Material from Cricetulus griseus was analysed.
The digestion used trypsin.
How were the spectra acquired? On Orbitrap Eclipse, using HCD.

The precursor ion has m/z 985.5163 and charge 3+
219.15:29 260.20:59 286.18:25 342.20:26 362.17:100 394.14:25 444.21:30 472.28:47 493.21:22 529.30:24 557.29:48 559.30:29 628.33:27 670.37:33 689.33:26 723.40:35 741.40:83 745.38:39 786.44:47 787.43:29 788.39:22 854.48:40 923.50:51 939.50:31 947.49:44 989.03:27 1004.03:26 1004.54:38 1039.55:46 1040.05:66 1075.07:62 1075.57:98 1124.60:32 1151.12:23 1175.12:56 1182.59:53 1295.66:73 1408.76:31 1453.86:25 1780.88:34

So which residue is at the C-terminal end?
Lysine, written K.

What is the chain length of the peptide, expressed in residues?
It contains 27 residues.

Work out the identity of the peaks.
219.15 a2; 260.20 y2; 342.20 LID internal; 362.17 b3; 394.14 FDM internal; 472.28 y4; 493.21 b4; 559.30 y5; 689.33 b6-H2O; 786.44 y8; 788.39 b7-H2O; 923.50 y9; 947.49 y17²⁺; 1004.03 y18²⁺; 1004.54 y10-H2O; 1039.55 y19²⁺; 1040.05 y19²⁺+i; 1075.07 y20²⁺; 1075.57 y20²⁺+i; 1124.60 y21²⁺; 1175.12 y22²⁺; 1182.59 y11; 1295.66 y12; 1408.76 y13; 1780.88 y16

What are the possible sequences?
VFDMLTVAALIDEQILC(+57.02)VHGGLSPDIK [99%]

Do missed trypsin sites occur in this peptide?
None.

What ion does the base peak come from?
Ion b3 is the peak at m/z 362.17: the first 3 residues (VFD), charge 1+.